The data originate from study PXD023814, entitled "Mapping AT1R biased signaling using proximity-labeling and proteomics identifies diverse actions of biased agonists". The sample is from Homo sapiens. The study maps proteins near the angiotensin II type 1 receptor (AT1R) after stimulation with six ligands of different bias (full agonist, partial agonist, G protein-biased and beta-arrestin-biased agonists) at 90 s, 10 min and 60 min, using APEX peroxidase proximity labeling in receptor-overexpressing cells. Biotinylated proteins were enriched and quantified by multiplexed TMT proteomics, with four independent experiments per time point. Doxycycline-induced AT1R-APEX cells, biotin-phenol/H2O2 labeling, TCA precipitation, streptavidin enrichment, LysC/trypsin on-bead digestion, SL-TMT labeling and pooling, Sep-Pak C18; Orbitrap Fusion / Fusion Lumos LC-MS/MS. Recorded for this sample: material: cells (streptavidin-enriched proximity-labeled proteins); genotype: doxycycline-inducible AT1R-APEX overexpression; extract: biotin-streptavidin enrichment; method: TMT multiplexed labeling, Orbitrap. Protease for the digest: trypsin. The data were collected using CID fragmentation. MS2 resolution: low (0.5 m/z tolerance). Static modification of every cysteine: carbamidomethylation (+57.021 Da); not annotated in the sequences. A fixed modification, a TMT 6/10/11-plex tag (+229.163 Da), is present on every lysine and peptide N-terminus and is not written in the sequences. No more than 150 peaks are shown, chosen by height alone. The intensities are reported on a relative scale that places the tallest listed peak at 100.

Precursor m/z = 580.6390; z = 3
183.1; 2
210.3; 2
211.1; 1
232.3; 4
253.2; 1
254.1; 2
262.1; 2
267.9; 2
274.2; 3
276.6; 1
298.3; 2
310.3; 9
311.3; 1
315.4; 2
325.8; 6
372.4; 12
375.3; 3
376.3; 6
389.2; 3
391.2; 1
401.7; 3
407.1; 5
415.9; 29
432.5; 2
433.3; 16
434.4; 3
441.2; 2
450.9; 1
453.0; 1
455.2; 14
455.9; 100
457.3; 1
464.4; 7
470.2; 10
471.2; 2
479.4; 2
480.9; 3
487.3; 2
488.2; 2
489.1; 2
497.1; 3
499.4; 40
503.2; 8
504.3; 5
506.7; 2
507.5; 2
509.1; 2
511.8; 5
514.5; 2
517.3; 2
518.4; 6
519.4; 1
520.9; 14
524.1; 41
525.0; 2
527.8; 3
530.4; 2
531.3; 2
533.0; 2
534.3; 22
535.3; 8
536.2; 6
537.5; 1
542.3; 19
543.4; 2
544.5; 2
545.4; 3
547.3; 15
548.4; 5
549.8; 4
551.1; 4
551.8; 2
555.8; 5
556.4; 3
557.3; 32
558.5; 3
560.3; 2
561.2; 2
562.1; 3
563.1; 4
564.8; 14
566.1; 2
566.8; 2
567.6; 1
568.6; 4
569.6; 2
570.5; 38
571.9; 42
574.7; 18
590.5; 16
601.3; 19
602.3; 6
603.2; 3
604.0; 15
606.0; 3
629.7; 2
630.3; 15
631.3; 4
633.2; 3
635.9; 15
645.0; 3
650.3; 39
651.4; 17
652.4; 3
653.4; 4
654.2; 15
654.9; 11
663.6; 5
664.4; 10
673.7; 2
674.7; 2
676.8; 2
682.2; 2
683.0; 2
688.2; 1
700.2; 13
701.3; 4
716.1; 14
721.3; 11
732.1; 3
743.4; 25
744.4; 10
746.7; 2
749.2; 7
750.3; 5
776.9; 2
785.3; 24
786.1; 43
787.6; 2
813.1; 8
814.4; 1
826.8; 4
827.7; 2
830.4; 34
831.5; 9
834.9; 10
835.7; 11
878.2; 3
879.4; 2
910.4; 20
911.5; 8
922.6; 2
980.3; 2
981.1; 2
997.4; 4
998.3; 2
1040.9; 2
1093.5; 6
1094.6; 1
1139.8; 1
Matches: {"GETLLSPLVMCGPH": "confident"}
Mods: only the fixed ones | Calculated mass: 1738.8949 Da | Species: Homo sapiens | Specificity: one end was not made by the enzyme | Order not fixed by the main ion series: G1-T3, P7-L8, G12-H14
Assigned peaks: 455.9: y8^2+, 499.4: y9^2+, 570.5: b9^2+, 830.4: b6, 743.4: b5, 910.4: y8, 601.3: y5, 574.7: prec-18^3+, 630.3: b4, 635.9: b10^2+, 455.2: b7-18^2+, 520.9: b8^2+, 716.1: b11^2+, 700.2: y6, 372.4: b5^2+, 470.2: y4, 831.5: b6 isotope, 911.5: y8 isotope, 555.8: y10^2+, 631.3: b4 isotope, 701.3: y6 isotope, 997.4: y9, 517.3: b3, 998.3: y9 isotope, 471.2: y4 isotope